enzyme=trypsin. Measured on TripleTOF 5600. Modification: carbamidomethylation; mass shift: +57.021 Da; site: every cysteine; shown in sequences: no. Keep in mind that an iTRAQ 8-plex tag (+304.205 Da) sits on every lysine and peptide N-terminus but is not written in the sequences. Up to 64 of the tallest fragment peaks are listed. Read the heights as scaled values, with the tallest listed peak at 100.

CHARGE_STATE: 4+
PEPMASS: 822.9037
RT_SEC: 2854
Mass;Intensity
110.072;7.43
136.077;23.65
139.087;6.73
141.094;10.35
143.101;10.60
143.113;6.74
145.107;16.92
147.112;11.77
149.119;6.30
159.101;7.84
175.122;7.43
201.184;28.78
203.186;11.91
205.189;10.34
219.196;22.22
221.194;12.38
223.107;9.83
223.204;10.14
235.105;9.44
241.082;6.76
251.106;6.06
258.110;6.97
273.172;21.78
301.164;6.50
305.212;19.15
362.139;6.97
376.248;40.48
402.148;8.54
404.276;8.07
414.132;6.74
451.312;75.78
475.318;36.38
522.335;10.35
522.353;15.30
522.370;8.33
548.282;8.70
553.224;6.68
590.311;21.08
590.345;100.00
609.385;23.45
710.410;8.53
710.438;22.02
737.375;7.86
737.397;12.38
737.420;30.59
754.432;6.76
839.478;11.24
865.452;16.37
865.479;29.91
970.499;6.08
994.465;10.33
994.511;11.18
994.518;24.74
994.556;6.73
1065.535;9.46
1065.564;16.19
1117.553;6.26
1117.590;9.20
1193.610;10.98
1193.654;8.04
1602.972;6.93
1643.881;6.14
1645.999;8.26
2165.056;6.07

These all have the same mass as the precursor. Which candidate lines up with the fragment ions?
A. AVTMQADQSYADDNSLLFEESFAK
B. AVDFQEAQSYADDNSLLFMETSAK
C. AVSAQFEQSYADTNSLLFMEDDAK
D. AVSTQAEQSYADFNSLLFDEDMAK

Option B.

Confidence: 0.99
Ion assignments:
451.312,y(1)
522.353,y(2)
609.385,y(3)
710.438,y(4)
839.478,y(5)
970.499,y(6)
1117.590,y(7)
376.248,b(1)
475.318,b(2)
590.345,b(3)
737.420,b(4)
865.479,b(5)
994.518,b(6)
1065.564,b(7)
1193.610,b(8)
258.110,int QE
362.139,int MET
136.077,Y immonium
305.212,cleaved tag